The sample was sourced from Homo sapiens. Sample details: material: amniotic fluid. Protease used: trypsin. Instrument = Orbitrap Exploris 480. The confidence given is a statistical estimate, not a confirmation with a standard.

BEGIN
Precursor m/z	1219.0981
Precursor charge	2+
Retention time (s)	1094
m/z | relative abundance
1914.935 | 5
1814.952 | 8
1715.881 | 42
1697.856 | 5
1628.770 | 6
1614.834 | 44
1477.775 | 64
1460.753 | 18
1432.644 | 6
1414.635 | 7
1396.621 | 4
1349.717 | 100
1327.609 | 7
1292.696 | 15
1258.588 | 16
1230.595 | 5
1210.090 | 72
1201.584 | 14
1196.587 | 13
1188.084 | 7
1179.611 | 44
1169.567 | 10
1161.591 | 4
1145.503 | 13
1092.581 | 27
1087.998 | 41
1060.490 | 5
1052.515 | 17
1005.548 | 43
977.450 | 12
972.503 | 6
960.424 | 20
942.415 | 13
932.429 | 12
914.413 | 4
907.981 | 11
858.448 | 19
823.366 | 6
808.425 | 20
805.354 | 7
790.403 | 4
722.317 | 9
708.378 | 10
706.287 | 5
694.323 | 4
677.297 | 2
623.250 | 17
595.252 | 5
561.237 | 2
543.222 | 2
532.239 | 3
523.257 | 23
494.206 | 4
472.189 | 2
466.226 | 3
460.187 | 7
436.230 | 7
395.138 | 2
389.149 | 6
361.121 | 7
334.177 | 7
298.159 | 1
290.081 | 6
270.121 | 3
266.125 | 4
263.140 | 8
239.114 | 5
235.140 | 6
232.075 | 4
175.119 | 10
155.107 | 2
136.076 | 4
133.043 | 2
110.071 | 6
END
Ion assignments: 175.119 (y1), 436.230 (y3), 523.257 (y4), 708.378 (y5), 1005.548 (y8), 1092.581 (y9), 1179.611 (y10), 1292.696 (y11), 1349.717 (y12), 1477.775 (y13), 1614.834 (y14), 1715.881 (y15), 858.448 (y15^2), 1814.952 (y16), 907.981 (y16^2), 972.503 (y17^2), 1052.515 (y18^2), 1169.567 (y20^2), 263.140 (b2), 334.177 (b3), 494.206 (b4), 623.250 (b5), 722.317 (b6), 823.366 (b7), 960.424 (b8), 1145.503 (b10), 1258.588 (b11), 1432.644 (b13), 1628.770 (b15), 1914.935 (b17), 1161.591 (y10-H2O), 1460.753 (y13-NH3), 805.354 (b7-H2O), 942.415 (b8-H2O), 1327.609 (b12-H2O), 1414.635 (b13-H2O), 595.252 (a5), 694.323 (a6), 932.429 (a8), 1230.595 (a11), 1210.090 (parent-H2O^2), 232.075 (internal-AC[Carbamidomethyl]), 239.114 (internal-TH), 266.125 (internal-HQ), 290.081 (internal-C[Carbamidomethyl]E), 389.149 (internal-C[Carbamidomethyl]EV), 395.138 (internal-YAC[Carbamidomethyl]), 460.187 (internal-AC[Carbamidomethyl]EV), 110.071 (imm. H), 133.043 (imm. C(cam)), 136.076 (imm. Y)
Best candidate: VYAC[Carbamidomethyl]EVTHQGLSSPVTK[Carbamidomethyl]SFNR
How sure: probable
Modified residues: carbamidomethylation on C4 and carbamidomethylation on K17
Calculated monoisotopic mass: 2436.1856 Da
Mass error: -1.6 ppm
Explained intensity: 83%
Backbone bonds with an ion: 18 of 20
Precursor neutral mass: 2436.182 Da
Order taken from the database: P14-V15, F19-N20